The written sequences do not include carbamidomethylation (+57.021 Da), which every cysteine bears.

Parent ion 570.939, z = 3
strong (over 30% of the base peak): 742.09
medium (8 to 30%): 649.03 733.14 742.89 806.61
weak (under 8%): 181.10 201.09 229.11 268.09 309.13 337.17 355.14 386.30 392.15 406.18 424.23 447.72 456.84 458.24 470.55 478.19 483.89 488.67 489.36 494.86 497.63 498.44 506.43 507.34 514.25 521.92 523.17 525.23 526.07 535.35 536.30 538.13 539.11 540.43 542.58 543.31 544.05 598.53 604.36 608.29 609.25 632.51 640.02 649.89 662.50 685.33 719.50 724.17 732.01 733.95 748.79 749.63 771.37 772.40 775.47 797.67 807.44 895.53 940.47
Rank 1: VEWTSHSLYTDTGSK
Confidence in the match: very strong, 99%
Mods: none
Monoisotopic mass: 1709.7897 Da
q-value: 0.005
Organism: Mesomycoplasma hyopneumoniae
Order taken from the database: S5-L8, T12-K15
Labelled peaks:
| m/z | ion |
|---|---|
| 742.09 | y13²⁺ |
| 733.14 | y13-H2O²⁺ |
| 806.61 | y14²⁺ |
| 649.03 | y12²⁺ |
| 771.37 | y7 |
| 229.11 | b2 |
| 608.29 | y6 |
| 201.09 | a2 |
| 598.53 | y11²⁺ |
| 392.15 | y4 |
| 507.34 | y5 |
| 940.47 | b8 |
| 772.40 | y7 iso1 |
| 609.25 | y6 iso1 |

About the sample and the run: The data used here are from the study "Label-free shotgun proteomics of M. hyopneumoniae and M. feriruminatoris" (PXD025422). The study covers Mesomycoplasma hyopneumoniae 232 and Mycoplasma feriruminatoris. The proteins underwent trypsin digestion. Peptides were fragmented with CID and the spectra were recorded on LTQ Orbitrap Velos. Fragments were measured at unit resolution, so match them within 0.5 m/z.